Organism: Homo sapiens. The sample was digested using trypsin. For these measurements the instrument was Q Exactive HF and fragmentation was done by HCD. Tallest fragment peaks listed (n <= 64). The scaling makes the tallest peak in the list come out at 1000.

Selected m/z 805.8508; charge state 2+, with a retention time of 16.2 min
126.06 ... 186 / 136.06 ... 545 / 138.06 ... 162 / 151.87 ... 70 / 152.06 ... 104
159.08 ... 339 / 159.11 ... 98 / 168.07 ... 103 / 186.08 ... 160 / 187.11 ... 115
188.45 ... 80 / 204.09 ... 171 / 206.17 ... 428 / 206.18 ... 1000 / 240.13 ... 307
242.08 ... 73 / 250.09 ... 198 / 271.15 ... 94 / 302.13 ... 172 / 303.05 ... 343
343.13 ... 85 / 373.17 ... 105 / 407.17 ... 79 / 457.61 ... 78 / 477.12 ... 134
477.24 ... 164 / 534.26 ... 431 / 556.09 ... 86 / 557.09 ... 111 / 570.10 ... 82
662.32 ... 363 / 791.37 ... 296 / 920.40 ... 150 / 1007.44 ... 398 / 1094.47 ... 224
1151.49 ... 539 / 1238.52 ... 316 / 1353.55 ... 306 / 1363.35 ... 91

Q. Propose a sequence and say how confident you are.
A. ASVDSGSSEEQGGSSRA
Assignment confidence: almost certain, 99%

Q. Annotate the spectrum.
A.
1151.49	y_12
534.26	y_6
1007.44	y_10
662.32	y_7
159.08	b_2
1238.52	y_13
240.13	b_3-H2O
1353.55	y_14
791.37	y_8
1094.47	y_11
302.13	internal SVD
477.24	y_5
920.40	y_9
187.11	internal SV
373.17	b_4
159.11	internal SV-CO

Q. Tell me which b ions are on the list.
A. b2 and b4.

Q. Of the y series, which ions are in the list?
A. y5, y6, y7, y8, y9, y10, y11, y12, y13 and y14.